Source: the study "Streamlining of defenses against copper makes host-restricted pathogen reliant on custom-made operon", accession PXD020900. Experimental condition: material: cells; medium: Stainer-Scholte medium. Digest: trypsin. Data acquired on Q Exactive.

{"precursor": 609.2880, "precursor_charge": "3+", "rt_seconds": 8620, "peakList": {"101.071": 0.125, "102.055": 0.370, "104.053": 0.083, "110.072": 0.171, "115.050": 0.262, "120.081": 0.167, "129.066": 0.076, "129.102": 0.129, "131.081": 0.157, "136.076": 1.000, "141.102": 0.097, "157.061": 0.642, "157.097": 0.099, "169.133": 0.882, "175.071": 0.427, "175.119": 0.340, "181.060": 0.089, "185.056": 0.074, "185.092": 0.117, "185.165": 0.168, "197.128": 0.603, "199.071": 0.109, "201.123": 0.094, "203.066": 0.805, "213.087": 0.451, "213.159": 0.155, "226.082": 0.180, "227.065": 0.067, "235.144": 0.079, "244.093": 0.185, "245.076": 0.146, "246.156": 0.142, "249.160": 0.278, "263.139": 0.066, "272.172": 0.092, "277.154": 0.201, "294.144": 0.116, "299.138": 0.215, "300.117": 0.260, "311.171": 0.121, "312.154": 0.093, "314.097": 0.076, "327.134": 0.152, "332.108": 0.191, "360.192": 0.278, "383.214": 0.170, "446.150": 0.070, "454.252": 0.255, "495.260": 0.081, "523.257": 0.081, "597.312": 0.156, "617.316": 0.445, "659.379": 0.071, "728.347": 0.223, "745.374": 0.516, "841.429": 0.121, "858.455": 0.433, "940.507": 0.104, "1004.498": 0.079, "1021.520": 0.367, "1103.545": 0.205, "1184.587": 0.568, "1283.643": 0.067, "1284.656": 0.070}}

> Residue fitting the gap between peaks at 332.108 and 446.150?
A gap of 114.042 fits asparagine (N), residue mass 114.043.

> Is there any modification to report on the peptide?
No reportable modification.

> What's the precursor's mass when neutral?
1824.842 Da, from (m/z − 1.00728) × 3.

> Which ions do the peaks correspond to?
Q immonium = 101.071, E immonium = 102.055, H immonium = 110.072, Y immonium = 136.076, int. PV-CO = 169.133, a2 = 175.071, y1 = 175.119, b2-H2O = 185.056, int. PV = 197.128, b2 = 203.066, int. EN-H2O = 226.082, int. DE-H2O = 227.065, int. VY-CO = 235.144, int. EN = 244.093, int. DE = 245.076, y2 = 246.156, int. YI-CO = 249.160, int. VY = 263.139, int. YI = 277.154, int. YY-CO = 299.138, int. NPV = 311.171, b3-H2O = 314.097, int. YY = 327.134, b3 = 332.108, int. PVY = 360.192, y3 = 383.214, b4 = 446.150, y4 = 454.252, int. PVYY = 523.257, y5 = 617.316, y6-NH3 = 728.347, y6 = 745.374, y7-NH3 = 841.429, y7 = 858.455, y8-NH3 = 1004.498, y8 = 1021.520, y9 = 1184.587, y10 = 1283.643, y10 13C = 1284.656

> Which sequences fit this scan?
  SDENPVYYIQYAHAR | confident

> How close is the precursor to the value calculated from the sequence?
The calculated m/z comes out at 609.2883, for an error of -0.5 ppm.